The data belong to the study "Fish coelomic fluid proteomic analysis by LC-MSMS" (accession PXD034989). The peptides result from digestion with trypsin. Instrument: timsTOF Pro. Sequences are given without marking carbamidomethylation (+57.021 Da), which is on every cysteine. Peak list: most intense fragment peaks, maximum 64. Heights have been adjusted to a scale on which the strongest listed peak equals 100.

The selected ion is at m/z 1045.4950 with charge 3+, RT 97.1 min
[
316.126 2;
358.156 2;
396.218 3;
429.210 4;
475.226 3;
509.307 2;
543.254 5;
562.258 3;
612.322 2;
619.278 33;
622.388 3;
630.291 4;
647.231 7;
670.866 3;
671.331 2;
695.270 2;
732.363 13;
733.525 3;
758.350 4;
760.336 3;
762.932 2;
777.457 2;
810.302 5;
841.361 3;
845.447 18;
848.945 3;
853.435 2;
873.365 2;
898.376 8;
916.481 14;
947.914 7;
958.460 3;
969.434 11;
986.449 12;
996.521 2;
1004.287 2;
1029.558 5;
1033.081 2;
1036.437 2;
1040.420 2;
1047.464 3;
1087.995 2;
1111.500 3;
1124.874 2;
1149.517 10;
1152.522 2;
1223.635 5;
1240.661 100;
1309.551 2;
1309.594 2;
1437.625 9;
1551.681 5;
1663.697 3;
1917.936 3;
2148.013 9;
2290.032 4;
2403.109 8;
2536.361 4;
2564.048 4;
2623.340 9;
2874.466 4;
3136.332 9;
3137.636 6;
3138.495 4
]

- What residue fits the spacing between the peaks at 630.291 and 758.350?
  The residue mass of glutamine (Q) is 128.059, which matches the gap of 128.059.

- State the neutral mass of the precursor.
  Taking the proton mass 1.00728 off the m/z and then multiplying by 3 gives 3133.463 Da.

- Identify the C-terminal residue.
  R, that is, arginine.

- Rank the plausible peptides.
  EWLNSQDIYCELEDVPNIALLGSGGGER
How sure: 99%
Alternatives: n/a

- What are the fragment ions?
  316.126 = b2, 429.210 = b3, 475.226 = y5, 509.307 = int. PNIAL, 543.254 = b4, 562.258 = y6, 612.322 = y13-NH3 2+, 619.278 = y7, 622.388 = int. PNIALL, 630.291 = b5, 732.363 = y8, 758.350 = b6, 845.447 = y9, 848.945 = y17 2+, 873.365 = b7, 916.481 = y10, 958.460 = a8, 969.434 = b8-NH3, 986.449 = b8, 1029.558 = y11, 1149.517 = b9, 1223.635 = y13-NH3, 1240.661 = y13, 1309.551 = b10, 1551.681 = b12, 1663.697 = b13-NH3, 2290.032 = b19, 2403.109 = b20

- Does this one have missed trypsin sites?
  Zero.

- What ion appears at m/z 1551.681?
  For m/z 1551.681, the assignment is b12: the first 12 residues (EWLNSQDIYCEL), charge 1+.